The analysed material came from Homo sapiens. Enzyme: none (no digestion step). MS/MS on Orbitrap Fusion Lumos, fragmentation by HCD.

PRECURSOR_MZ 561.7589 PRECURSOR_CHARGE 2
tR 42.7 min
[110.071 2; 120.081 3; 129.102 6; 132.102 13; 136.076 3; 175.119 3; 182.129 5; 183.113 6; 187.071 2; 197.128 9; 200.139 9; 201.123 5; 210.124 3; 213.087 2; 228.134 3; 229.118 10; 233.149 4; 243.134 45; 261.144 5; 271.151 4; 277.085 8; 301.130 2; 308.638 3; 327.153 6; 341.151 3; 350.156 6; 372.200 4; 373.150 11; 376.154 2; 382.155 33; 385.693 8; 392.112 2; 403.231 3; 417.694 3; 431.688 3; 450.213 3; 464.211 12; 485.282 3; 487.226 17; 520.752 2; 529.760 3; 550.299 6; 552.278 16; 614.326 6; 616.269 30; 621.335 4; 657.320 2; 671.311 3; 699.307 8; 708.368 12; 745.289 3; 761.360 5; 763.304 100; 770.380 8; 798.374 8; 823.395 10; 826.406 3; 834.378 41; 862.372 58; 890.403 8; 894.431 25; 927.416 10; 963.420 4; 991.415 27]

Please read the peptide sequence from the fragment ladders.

At charge 2+, a precursor m/z of 561.7589 gives a neutral mass of 1121.503 Da.

b series, N-terminal end first, starting from the mass of a proton (1.007):
b2 271.151: +270.144 = tentatively N + R, order unknown
b3 372.200: +101.049 = T
b4 487.226: +115.026 = D
b5 616.269: +129.043 = E
b6 763.304: +147.035 = M(+15.99)
b7 862.372: +99.068 = V
b8 991.415: +129.043 = E
MH+ - H2O - last b ion: 113.08 = L/I

Putting the steps together: [270.144]TDEM[Oxidation]VEL. This is not a full sequence. Mass does not tell L from I, so L stands for either.

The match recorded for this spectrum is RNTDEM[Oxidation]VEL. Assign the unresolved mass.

270.144 = RN (calculated 270.144)
The whole peptide comes to 1121.502 Da, against 1121.503 measured.

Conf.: firm
Assignments:
ion	m/z
y1	132.102
y2	261.144
b2	271.151
b3	372.200
b4	487.226
b5	616.269
b5++	308.638
b6	763.304
b6++	382.155
b7	862.372
b7++	431.688
b8	991.415
y2-H2O	243.134
b6-CH4SO	699.307
b6-H2O	745.289
b6-H2O++	373.150
b7-CH4SO	798.374
b8-CH4SO	927.416
a7	834.378
a8	963.420
parent-CH4SO++	529.760
internal-VE-CO	201.123
internal-VE	229.118
internal-EM[Oxidation]	277.085
internal-EM[Oxidation]V	376.154
internal-DEM[Oxidation]	392.112